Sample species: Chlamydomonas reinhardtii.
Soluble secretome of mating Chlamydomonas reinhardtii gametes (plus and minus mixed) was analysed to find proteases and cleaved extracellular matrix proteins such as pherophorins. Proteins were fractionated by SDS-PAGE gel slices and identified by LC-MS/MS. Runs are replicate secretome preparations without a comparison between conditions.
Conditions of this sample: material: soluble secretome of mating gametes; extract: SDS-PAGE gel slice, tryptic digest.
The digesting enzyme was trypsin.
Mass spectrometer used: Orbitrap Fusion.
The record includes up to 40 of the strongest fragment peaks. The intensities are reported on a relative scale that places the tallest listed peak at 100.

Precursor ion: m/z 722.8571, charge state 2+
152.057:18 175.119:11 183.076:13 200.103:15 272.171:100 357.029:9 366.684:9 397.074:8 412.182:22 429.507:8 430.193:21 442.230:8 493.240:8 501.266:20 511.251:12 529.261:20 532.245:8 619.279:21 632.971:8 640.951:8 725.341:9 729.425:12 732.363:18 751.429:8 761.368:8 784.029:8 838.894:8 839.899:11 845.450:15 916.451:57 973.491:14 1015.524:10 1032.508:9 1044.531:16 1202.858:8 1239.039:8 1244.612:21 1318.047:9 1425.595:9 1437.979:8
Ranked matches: {"SPSSAVPSTPFDPR": "fairly confident"}
PTMs: none
Formula: C63H97N17O22
Precursor mass error: +0.2 ppm
Share of listed intensity explained: 49%
Cleavages seen: 5 of 13
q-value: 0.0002
Protein: Uncharacterized protein (CHLRE_08g360100v5, A8JGG5)
Protein's organism: Chlamydomonas reinhardtii
Observed mass: 1443.700 Da
Fragment assignments: y1 (175.12), y2 (272.17), b5-H2O (412.18), b5 (430.19), internal PSSAV (442.23), a6 (501.27), b6-H2O (511.25), b6 (529.26), y6 (732.36), y8 (916.45), y9 (1015.52)